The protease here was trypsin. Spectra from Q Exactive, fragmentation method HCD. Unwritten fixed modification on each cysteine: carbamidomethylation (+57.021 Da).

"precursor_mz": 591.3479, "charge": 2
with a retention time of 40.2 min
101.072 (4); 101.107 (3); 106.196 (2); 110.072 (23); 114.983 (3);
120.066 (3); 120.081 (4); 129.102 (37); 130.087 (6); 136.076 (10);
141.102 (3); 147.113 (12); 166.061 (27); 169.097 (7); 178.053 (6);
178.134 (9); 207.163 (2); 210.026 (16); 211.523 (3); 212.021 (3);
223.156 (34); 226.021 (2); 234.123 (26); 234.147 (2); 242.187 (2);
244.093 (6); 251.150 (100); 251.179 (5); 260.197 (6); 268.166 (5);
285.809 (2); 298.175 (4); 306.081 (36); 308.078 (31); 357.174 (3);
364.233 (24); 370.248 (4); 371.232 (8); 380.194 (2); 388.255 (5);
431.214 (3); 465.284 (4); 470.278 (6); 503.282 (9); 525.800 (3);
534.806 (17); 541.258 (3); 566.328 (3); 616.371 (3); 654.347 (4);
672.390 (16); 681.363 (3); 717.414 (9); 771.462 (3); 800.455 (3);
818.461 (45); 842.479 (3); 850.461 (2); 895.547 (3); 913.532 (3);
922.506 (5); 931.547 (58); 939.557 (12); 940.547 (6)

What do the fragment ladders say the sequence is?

The precursor sits at m/z 591.3479 with charge 2+, so the neutral mass is 1180.681 Da.

y series, read from the C-terminus, beginning at water plus a proton (19.018):
y1 147.113: +128.095 = K
y2 260.197: +113.084 = L/I
y3 388.255: +128.058 = Q
y4 503.282: +115.027 = D
y5 616.371: +113.089 = L/I
y6 717.414: +101.043 = T
y7 818.461: +101.047 = T
y8 931.547: +113.086 = L/I
Gap between the last y ion and the whole peptide (MH+): 250.14 = possibly H + L/I (order not shown)

From the N-terminus, the b series, with one proton (1.007) as its origin:
b2 251.150: +250.143 = possibly H + L/I (order not shown)
b3 364.233: +113.083 = L/I
b4 465.284: +101.051 = T
b5 566.328: +101.044 = T
b(n) 922.506: +356.178 = a stretch that the mass alone does not identify
What is left from the last b ion to MH+ less water: 241.17 = possibly K + L/I (order not shown)

Partial sequence: [gap 250.143]LTTLDQLK. L = Leu or Ile.

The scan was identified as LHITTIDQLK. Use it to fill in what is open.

LH weighs 250.143, for the gap of 250.143.
The whole peptide comes to 1180.682 Da, against 1180.681 measured.

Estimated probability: 99%
Fragment matches: b2 = 251.150, y8 = 931.547, y7 = 818.461, y1-H2O = 129.102, a2 = 223.156, b3 = 364.233, Imm-H = 110.072, y9 2+ = 534.806, y1 = 147.113, y4 = 503.282, y6 = 717.414, y3-NH3 = 371.232, internal-DQ = 244.093, y2 = 260.197, y1-NH3 = 130.087, y3 = 388.255, b8 = 922.506, y3-H2O = 370.248, Imm-Q = 101.072, b4 = 465.284, internal-IDQ = 357.174, y5 = 616.371, y7-H2O = 800.455, y8-H2O = 913.532, y9-H2O 2+ = 525.800, internal-TTID = 431.214, b5 = 566.328, Imm-K = 101.107, y2-H2O = 242.187